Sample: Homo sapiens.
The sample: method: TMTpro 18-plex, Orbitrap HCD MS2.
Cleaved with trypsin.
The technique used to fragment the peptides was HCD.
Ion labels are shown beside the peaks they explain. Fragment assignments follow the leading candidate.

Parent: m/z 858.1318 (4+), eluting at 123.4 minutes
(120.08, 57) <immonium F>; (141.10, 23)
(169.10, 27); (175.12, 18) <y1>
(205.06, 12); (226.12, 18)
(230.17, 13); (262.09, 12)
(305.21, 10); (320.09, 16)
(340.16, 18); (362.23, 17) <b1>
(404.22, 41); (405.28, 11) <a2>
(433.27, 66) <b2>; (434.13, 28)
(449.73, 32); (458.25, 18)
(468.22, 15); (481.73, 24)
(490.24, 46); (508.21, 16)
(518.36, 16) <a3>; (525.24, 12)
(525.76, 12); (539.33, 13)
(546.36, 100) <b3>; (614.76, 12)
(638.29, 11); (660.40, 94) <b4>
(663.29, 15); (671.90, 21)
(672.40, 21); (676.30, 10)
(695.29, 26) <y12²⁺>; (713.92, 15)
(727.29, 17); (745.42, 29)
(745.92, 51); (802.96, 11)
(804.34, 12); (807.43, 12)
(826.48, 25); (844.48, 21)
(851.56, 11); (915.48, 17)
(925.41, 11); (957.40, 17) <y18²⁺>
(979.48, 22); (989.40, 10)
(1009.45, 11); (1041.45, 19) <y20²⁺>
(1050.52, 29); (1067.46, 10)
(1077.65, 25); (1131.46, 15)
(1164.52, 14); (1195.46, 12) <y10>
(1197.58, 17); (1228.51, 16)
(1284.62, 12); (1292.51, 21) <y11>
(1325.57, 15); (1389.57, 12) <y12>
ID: (+304.21)-GAINMGDAFS(+79.97)PAPAGNQGPPPMMGMNMNNR [good]
PTMs: a TMTpro tag on the N-terminus and phosphorylation on S10; Elemental formula: C133[13C]7H223N40[15N]2O46PS5; Matched intensity: 34%; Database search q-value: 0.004; From protein: Paraspeckle component 1 (PSPC1, Q8WXF1); Residues: 400-429